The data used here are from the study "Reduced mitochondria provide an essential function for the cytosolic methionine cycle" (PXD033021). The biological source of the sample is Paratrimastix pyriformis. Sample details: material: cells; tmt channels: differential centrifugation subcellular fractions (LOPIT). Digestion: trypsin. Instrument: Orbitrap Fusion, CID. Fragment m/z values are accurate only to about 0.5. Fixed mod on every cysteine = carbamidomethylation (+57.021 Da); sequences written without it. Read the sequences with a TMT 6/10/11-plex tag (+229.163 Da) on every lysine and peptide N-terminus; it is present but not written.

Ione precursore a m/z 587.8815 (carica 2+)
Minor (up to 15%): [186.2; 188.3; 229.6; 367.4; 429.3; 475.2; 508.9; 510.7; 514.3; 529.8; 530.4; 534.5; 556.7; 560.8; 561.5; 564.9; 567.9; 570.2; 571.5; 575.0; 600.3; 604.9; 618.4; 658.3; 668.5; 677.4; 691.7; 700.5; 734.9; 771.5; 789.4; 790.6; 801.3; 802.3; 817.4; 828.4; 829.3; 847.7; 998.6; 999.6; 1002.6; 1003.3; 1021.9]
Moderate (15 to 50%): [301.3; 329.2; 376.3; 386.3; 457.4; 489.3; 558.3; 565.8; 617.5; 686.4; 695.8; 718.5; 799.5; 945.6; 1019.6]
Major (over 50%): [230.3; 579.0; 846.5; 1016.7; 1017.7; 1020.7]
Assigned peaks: 301.3 = a1+, 329.2 = b1+, 376.3 = y1+, 386.3 = b2+, 429.3 = a3+, 457.4 = b3+, 489.3 = y2+, 530.4 = a4+, 558.3 = b4+, 579.0 = prec-H2O++, 600.3 = y3-NH3+, 617.5 = y3+, 618.4 = y3+ isotope, 668.5 = b5-H2O+, 686.4 = b5+, 700.5 = y4-H2O+, 718.5 = y4+, 789.4 = y5+, 799.5 = b6+, 828.4 = y6-H2O+, 846.5 = y6+, 847.7 = y6+ isotope
Sequence: VGATQLK
Confidence in the match: confident
Chemical formula: C47[13C]8H97N11[15N]2O14 | Matched intensity: 54% | Backbone bonds with an ion: 6 of 6 | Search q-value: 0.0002 | Organism: Paratrimastix pyriformis | Neutral mass: 1173.748 Da